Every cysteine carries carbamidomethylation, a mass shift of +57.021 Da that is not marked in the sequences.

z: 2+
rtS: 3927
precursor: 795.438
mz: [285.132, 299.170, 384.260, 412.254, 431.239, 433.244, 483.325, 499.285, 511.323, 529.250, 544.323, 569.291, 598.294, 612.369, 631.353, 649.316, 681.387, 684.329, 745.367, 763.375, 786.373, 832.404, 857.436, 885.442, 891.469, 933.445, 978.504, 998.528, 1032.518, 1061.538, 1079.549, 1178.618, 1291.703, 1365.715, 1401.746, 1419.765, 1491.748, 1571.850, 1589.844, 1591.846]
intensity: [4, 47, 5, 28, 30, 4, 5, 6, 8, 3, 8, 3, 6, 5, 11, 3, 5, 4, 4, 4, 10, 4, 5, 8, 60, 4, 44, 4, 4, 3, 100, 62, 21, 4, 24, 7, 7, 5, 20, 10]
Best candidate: GIQIVTSPYSIHFK (secure)
Chemical formula: C75H116N18O20
Theoretical neutral mass: 1588.8613 Da
Marked peaks: 285.132 [HF internal], 299.170 [b3], 384.260 [a4], 412.254 [b4], 431.239 [y3], 483.325 [a5], 511.323 [b5], 544.323 [y4], 598.294 [PYSIH internal], 612.369 [b6], 631.353 [y5], 681.387 [b7-H2O], 745.367 [PYSIHF internal], 891.469 [y7], 978.504 [y8], 1061.538 [y9-H2O], 1079.549 [y9], 1178.618 [y10], 1291.703 [y11], 1401.746 [y12-H2O], 1419.765 [y12]

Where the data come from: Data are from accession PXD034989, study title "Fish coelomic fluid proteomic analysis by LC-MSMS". Enzyme used for proteolysis: trypsin. The instrument used was timsTOF Pro.